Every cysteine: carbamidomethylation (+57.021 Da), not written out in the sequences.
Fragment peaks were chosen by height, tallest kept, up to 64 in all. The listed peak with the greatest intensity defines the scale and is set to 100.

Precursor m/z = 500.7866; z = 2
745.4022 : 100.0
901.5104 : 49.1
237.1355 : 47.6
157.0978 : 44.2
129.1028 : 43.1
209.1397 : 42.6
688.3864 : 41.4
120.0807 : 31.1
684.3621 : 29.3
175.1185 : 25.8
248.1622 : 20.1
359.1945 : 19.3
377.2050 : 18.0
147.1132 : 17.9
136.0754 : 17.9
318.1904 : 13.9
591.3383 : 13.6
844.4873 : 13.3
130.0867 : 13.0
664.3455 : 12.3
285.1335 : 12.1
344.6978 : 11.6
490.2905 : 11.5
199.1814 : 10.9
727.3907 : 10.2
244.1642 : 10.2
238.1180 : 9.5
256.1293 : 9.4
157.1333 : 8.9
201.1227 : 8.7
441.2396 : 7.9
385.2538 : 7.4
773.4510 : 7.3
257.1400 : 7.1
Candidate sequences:
  VGVGPTIETK (0.99)
Modifications: none; Elemental formula: C44H77N11O15; Calculated monoisotopic mass: 999.5601 Da; Mass error: -1.4 ppm; Explained intensity: 59%; Cleavages seen: 9 of 9; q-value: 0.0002
Ion assignments:
129.1028,a2
130.0867,y1-NH3
147.1132,y1
157.0978,b2
238.1180,int GPT-H2O
248.1622,y2
256.1293,int GPT
344.6978,y6²⁺
359.1945,y3-H2O
377.2050,y3
441.2396,int PTIE
490.2905,y4
591.3383,y5
688.3864,y6
745.4022,y7
844.4873,y8
901.5104,y9

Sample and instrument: Sample from Rattus norvegicus. Sample details: material: neonatal cardiomyocyte and sympathetic neuron co-culture cells; treatment: co-culture with sympathetic stellate neurons. Digested with trypsin. Data were collected on Q Exactive.